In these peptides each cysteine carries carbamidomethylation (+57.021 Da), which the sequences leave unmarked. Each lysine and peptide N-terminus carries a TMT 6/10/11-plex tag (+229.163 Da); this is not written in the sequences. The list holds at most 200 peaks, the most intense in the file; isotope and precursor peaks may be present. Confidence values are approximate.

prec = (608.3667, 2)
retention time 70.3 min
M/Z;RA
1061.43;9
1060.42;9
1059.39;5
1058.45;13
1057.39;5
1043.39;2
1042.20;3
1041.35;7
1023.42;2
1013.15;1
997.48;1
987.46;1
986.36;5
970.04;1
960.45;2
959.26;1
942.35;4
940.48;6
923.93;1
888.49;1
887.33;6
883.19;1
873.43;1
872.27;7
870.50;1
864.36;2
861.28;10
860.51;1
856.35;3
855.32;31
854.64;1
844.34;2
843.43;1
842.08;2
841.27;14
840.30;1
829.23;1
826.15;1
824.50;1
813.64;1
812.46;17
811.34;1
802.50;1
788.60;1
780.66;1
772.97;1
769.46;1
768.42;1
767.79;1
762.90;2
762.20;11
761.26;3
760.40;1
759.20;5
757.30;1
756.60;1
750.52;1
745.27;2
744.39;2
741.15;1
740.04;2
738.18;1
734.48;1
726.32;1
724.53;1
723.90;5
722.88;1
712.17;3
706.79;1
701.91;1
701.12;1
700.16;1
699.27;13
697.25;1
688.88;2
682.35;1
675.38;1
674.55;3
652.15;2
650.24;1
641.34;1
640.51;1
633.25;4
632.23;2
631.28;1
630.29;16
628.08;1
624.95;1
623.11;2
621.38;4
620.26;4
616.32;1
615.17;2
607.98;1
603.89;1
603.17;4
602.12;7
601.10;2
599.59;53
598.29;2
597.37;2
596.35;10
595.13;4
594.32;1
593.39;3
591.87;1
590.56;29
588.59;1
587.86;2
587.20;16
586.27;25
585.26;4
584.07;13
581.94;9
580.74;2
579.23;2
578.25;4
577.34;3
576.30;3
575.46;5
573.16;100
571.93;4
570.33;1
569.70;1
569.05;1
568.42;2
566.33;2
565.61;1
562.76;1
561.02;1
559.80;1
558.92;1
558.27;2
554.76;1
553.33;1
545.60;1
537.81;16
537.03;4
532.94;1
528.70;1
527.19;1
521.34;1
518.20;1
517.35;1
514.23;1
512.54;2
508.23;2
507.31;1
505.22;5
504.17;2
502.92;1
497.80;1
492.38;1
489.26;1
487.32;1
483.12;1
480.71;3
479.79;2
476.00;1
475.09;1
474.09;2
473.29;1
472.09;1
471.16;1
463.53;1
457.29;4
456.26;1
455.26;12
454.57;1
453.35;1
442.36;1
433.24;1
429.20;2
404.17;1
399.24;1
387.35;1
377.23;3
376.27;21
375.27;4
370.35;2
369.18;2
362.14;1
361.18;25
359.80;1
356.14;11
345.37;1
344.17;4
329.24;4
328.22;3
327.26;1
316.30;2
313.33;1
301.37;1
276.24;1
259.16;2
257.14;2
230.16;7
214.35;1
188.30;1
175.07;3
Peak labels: 599.59 prec-H2O++, 855.32 y7-NH3+, 586.27 b3+, 812.46 b5+, 630.29 y5+, 699.27 b4+, 940.48 b6+, 457.29 b2+, 344.17 b1+, 856.35 y7-NH3+ 13C, 175.07 y1+, 558.27 a3+, 700.16 b4+ 13C, 631.28 y5+ 13C, 813.64 b5+ 13C
Proposed sequence: NLELIQTR
Match confidence: almost certain
Modifications: only the fixed ones
Calculated monoisotopic mass: 1214.7186 Da
Precursor error: +0.2 ppm
Matched intensity: 22%
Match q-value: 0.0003
Source protein: HECT-type E3 ubiquitin transferase (Herc1, E9PZP8)
Species: Mus musculus
Precursor neutral mass: 1214.719 Da

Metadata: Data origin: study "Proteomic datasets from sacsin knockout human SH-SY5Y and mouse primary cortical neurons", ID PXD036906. In terms of species, the sample is from Mus musculus. Digestion: trypsin. Fragmentation used: CID. Low-resolution MS/MS; allow 0.5 m/z on fragment masses.